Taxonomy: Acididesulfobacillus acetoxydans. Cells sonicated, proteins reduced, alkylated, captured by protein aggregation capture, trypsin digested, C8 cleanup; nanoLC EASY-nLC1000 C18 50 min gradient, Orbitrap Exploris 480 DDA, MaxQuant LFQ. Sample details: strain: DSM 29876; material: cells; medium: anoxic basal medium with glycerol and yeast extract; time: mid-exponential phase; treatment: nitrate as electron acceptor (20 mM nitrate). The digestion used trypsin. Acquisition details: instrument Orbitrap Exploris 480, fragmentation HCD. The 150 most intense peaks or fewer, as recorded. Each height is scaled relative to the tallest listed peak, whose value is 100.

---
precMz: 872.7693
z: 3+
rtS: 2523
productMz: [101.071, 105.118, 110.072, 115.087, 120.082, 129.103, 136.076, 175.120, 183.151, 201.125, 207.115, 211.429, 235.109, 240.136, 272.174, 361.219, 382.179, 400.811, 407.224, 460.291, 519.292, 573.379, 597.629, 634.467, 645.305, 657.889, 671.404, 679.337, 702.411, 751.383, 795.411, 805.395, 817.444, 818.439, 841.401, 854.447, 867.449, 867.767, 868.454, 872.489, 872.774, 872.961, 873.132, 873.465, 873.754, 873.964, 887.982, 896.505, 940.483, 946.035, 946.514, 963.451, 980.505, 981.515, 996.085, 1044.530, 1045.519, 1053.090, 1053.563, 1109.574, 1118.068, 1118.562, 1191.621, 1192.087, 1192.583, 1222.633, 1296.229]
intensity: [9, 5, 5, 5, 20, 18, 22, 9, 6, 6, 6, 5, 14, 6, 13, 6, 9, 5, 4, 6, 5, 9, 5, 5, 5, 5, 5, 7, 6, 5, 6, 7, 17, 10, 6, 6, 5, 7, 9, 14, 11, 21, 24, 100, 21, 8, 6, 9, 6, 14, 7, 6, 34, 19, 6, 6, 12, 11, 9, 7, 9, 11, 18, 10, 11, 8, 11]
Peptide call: YAFFADHEGKLDEIYDELVSVR
Confidence: 99%
Could also be: none found
Mods: none; Chemical formula: C120H174N28O38; Calculated mass: 2615.2544 Da; Bonds covered: 11 of 21; Source protein: Oligoendopeptidase F (DEACI_1068, A0A8S0Y288); Location: 182-203; Organism: Acididesulfobacillus acetoxydans
Assigned peaks: 110.072 Imm-H, 120.082 Imm-F, 136.076 Imm-Y, 175.120 y1, 207.115 a2, 235.109 b2, 361.219 y3, 382.179 b3, 460.291 y4, 573.379 y5, 702.411 y6, 817.444 y7, 980.505 y8, 981.515 y8 isotope, 1044.530 y18(2+), 1118.068 y19(2+), 1118.562 y19(2+) isotope, 1222.633 y10